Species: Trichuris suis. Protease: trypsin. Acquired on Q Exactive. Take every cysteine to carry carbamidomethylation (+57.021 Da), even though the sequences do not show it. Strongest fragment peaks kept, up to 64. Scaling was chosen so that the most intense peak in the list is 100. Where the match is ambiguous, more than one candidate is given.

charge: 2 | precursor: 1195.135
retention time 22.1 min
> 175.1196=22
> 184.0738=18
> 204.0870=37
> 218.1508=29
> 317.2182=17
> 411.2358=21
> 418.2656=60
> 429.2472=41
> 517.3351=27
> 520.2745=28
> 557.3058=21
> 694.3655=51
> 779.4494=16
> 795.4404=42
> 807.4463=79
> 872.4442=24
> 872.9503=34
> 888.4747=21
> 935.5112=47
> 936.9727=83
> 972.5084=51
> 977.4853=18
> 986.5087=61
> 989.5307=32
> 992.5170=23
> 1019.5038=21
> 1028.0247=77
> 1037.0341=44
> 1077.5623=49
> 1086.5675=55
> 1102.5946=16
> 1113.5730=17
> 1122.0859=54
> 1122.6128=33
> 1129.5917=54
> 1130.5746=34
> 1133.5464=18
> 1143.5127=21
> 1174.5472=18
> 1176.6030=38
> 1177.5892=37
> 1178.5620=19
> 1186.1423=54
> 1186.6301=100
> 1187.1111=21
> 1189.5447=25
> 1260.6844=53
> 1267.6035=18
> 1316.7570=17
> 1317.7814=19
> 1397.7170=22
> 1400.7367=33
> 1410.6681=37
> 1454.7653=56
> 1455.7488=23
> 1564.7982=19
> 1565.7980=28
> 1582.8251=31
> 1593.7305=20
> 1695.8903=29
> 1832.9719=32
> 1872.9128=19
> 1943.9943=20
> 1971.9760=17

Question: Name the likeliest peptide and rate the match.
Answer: SNKVQHIQGHGTITGANEVTVAK
How sure: secure, 99%

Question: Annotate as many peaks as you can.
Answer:
| m/z | ion |
|---|---|
| 184.0738 | b2-18 |
| 218.1508 | y2 |
| 317.2182 | y3 |
| 411.2358 | b4-18 |
| 418.2656 | y4 |
| 429.2472 | b4 |
| 517.3351 | y5 |
| 557.3058 | b5 |
| 694.3655 | b6 |
| 779.4494 | a7 |
| 807.4463 | b7 |
| 872.4442 | b17^2 |
| 872.9503 | b17^2 iso1 |
| 888.4747 | y9 |
| 935.5112 | b8 |
| 936.9727 | b18^2 |
| 972.5084 | y10-17 |
| 986.5087 | b19^2 |
| 989.5307 | y10 |
| 992.5170 | b9 |
| 1028.0247 | b20-18^2 |
| 1037.0341 | b20^2 |
| 1077.5623 | b21-18^2 |
| 1086.5675 | b21^2 |
| 1113.5730 | b22-17^2 |
| 1122.0859 | b22^2 |
| 1129.5917 | b10 |
| 1186.1423 | parent-18^2 |
| 1260.6844 | y13 |
| 1400.7367 | b13 |
| 1454.7653 | y15 |
| 1564.7982 | y16-18 |
| 1565.7980 | y16-17 |
| 1582.8251 | y16 |
| 1695.8903 | y17 |
| 1832.9719 | y18 |
| 1872.9128 | b18 |
| 1943.9943 | y19-17 |

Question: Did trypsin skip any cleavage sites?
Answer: Count: 1. Location: after K3.

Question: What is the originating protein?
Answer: Dihydrolipoyl dehydrogenase (M514_06698, A0A085NHL9), residues 163 to 185 (shared; other genes: 1).